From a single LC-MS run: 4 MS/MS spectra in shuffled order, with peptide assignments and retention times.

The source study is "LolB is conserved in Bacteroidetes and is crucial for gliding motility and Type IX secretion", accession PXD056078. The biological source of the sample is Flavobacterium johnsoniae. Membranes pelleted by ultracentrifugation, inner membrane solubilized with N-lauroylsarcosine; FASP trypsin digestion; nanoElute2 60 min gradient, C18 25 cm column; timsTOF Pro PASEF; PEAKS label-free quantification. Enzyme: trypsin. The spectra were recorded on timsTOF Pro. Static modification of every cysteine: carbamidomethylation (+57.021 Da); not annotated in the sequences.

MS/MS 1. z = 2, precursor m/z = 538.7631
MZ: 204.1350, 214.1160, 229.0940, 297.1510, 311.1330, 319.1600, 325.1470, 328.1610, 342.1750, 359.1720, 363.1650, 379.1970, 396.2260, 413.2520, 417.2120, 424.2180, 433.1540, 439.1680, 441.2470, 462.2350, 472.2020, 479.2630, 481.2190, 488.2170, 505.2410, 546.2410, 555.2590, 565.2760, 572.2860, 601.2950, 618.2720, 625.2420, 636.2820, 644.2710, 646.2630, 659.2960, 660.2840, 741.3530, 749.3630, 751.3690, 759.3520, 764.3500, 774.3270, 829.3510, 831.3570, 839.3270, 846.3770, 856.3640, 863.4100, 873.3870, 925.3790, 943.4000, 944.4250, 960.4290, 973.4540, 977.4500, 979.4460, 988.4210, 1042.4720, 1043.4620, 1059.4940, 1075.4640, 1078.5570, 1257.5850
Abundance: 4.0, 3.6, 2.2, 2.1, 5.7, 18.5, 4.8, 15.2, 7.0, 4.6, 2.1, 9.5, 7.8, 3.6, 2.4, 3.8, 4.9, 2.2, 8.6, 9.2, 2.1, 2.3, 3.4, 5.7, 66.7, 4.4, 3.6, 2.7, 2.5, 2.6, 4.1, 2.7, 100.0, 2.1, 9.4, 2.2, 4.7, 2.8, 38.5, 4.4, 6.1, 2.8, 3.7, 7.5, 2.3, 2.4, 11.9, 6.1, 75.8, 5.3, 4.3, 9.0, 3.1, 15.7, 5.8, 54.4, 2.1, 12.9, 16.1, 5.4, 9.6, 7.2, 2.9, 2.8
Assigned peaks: y2 = 204.1350, y3 = 319.1600, y4 = 505.2410, y5 = 636.2820, y6 = 749.3630, y7 = 863.4100, y8 = 977.4500, b2 = 214.1160, b3 = 328.1610, b4 = 441.2470, b5 = 572.2860, b7 = 873.3870, y4-NH3 = 488.2170, y5-H2O = 618.2720, y7-NH3 = 846.3770, y8-NH3 = 960.4290, b3-NH3 = 311.1330, b4-NH3 = 424.2180, b5-NH3 = 555.2590, b7-NH3 = 856.3640, a4 = 413.2520, int NN = 229.0940, int NNL = 342.1750, int NLM = 359.1720, int MWD = 433.1540, int LMWD = 546.2410
Best match: VNNLMWDGK [very high]
Eluted at 29.1 min

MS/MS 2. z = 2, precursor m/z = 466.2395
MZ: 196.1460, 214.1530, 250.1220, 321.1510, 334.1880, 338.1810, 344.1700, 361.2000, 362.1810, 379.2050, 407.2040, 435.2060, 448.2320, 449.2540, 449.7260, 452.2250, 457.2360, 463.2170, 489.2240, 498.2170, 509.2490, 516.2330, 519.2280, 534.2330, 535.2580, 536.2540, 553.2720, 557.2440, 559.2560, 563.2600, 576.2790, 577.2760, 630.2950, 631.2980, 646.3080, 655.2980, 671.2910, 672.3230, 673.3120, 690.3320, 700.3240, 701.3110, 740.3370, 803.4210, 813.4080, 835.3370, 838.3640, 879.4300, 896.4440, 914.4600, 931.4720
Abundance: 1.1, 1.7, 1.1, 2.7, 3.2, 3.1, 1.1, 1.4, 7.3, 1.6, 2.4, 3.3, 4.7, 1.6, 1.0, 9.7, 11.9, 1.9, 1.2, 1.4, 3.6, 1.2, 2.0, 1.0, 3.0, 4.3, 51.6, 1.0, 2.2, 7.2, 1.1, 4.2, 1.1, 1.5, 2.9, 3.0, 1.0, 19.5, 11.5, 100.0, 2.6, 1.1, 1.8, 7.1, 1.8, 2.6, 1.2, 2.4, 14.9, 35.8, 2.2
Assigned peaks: y2 = 338.1810, y3 = 452.2250, y4 = 553.2720, y5 = 690.3320, y6 = 803.4210, b3 = 379.2050, y2-NH3 = 321.1510, y4-H2O = 535.2580, y5-H2O = 672.3230, y5-NH3 = 673.3120, b3-H2O = 361.2000, b3-NH3 = 362.1810, b5-NH3 = 577.2760, b6-NH3 = 740.3370, a2 = 214.1530, prec-H2O++ = 457.2360, prec = 931.4720
Best match: QIHTNYR [very high]
Eluted at 9.1 min

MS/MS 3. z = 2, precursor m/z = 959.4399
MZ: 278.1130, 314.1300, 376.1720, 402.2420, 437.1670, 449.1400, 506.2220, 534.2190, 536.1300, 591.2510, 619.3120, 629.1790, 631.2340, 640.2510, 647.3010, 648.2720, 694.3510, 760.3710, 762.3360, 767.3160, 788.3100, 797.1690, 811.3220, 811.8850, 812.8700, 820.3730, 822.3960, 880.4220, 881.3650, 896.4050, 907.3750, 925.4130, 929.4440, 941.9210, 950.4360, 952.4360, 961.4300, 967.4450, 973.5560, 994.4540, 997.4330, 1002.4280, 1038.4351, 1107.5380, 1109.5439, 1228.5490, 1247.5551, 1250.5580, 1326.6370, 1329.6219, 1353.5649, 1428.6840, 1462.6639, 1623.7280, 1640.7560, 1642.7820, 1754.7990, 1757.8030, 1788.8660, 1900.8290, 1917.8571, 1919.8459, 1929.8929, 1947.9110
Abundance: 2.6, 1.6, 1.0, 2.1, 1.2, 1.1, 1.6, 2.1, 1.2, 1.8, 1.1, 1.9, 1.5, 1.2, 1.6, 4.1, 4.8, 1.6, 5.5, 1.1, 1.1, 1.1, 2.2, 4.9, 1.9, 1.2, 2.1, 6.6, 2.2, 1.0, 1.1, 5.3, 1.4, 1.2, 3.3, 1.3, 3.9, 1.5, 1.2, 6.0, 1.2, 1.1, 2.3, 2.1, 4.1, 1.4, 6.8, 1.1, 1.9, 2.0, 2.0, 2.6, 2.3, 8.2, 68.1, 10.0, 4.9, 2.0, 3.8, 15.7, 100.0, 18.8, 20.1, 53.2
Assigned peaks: y3 = 402.2420, y5 = 694.3510, y7 = 880.4220, y8 = 994.4540, y9 = 1107.5380, y12 = 1428.6840, y14 = 1640.7560, y15 = 1754.7990, b2 = 278.1130, b5 = 591.2510, b6 = 648.2720, b7 = 811.3220, b9 = 1038.4351, b12 = 1353.5649, y14-NH3 = 1623.7280, y14-H2O++ = 811.8850, b6-NH3 = 631.2340, b8-NH3 = 907.3750, prec-H2O++ = 950.4360, prec = 1917.8571, int DTGY = 437.1670, int PDTGY = 534.2190, int PDTGYL = 647.3010
Best match: YNPDTGYLNGEQ[+0.9840]YNIR [high]; else YNPDTGYLNGEQYN[+0.9840]IR [very low]
Eluted at 33.1 min

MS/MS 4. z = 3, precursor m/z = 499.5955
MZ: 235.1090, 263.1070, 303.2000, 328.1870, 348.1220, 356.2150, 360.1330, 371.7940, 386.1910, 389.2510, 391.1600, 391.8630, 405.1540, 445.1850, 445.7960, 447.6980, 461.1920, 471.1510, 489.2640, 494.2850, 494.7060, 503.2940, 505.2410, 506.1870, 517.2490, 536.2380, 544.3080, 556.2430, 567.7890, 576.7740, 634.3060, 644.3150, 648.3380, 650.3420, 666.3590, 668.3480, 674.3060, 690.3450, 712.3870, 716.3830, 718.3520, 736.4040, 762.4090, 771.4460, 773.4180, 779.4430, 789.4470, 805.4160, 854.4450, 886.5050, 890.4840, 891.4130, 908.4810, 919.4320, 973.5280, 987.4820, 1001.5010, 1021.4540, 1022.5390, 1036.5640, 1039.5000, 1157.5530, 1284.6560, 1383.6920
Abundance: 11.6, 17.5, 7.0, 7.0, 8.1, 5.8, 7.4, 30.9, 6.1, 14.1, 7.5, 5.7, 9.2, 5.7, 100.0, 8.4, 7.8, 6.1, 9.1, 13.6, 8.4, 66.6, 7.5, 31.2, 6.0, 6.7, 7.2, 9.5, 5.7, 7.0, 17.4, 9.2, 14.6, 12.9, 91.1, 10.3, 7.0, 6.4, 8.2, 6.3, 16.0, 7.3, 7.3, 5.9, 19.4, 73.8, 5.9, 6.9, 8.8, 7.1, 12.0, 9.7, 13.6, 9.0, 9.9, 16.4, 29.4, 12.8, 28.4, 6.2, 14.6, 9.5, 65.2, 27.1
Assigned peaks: y4 = 389.2510, y5 = 503.2940, y6 = 666.3590, y7 = 779.4430, y8 = 908.4810, y12 = 1383.6920, b3 = 328.1870, y7-NH3 = 762.4090, y11-NH3++ = 634.3060, int FNE = 391.1600, int DFNE = 506.1870
Best match: LVDFNELYNGGKK [very high]
Eluted at 34.0 min